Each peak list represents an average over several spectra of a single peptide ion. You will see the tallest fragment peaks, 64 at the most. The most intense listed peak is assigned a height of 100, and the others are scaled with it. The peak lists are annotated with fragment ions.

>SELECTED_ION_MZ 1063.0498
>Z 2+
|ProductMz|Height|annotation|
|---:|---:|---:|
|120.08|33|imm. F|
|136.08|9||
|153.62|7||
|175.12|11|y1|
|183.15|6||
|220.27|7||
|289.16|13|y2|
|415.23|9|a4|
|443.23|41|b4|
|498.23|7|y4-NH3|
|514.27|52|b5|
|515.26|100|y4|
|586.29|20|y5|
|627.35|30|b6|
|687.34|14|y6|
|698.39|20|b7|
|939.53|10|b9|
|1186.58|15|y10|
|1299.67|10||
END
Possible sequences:
* E[-18.0106]AIFALAQIEQELTAPENR: 99%
Calculated mass: 2124.0851 Da; Intensity explained: 91%; Order not fixed by the main ion series: E1-F4, Q8-I9, E10-L13, P16-E17

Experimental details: The sample was obtained from Escherichia coli. Which fragmentation method? HCD.